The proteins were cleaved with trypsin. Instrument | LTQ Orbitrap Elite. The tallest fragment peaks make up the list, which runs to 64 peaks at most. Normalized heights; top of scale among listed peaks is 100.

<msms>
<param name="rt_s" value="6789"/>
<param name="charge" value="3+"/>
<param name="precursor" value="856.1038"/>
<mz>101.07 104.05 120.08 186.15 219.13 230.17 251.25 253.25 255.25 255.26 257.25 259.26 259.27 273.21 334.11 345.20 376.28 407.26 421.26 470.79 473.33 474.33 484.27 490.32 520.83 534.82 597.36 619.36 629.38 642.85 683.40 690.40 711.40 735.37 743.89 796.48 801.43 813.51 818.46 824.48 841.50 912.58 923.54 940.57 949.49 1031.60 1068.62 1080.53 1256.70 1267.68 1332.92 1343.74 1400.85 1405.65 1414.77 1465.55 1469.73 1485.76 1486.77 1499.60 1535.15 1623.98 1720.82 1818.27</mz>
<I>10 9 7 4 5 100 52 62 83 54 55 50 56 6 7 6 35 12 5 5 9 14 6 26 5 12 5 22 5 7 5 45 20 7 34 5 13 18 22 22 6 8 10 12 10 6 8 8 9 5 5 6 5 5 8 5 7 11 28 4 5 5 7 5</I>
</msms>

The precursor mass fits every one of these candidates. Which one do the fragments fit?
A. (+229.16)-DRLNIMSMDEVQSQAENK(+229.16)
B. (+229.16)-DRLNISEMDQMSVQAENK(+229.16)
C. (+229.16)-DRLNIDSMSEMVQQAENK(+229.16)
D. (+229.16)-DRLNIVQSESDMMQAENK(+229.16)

(+229.16)-DRLNIVQSESDMMQAENK(+229.16), choice D.

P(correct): 99%
Fragment annotation: {"101.07": "imm Q", "104.05": "imm M", "230.17": "tag ion", "334.11": "SDM internal", "345.20": "b1", "376.28": "y1", "421.26": "b5++", "470.79": "b6++", "484.27": "b2-NH3", "490.32": "y2", "534.82": "b7++", "597.36": "b3-NH3", "619.36": "y3", "642.85": "b9++", "690.40": "y4", "711.40": "b4-NH3", "735.37": "b11-NH3++", "743.89": "b11++", "801.43": "y5-NH3", "813.51": "a5", "818.46": "y5", "824.48": "b5-NH3", "841.50": "b5", "912.58": "a6", "923.54": "b6-NH3", "940.57": "b6", "949.49": "y6", "1068.62": "b7", "1080.53": "y7", "1267.68": "b9-NH3", "1469.73": "b11-NH3", "1486.77": "b11"}